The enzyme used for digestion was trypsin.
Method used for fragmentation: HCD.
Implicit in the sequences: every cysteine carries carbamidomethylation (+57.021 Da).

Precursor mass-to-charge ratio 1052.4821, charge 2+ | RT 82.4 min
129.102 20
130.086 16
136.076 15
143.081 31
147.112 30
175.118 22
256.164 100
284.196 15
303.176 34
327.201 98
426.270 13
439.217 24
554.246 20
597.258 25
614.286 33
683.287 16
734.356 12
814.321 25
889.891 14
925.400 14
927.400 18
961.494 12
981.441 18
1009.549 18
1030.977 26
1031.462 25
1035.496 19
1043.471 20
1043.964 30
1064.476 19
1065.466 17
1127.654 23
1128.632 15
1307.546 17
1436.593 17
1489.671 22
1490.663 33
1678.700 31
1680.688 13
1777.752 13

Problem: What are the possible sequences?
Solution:
1. [+43.0058]-VLAVNQENEHLMEDYEK [secure]

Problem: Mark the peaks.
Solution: 256.164 [b2]; 327.201 [b3]; 143.081 [b1]; 1678.700 [y13]; 147.112 [y1]; 1043.964 [p-17^2+]; 597.258 [y9^2+]; 814.321 [y6]; 439.217 [y3]; 129.102 [y1-18]; 1043.471 [p-18^2+]; 554.246 [y4]; 1064.476 [y8]; 927.400 [y7]; 981.441 [y16^2+]; 1307.546 [y10]; 1436.593 [y11]; 683.287 [y5]; 130.086 [y1-17]; 136.076 [immonium Y]; 284.196 [int(LAV)]; 426.270 [b4]; 1777.752 [y14]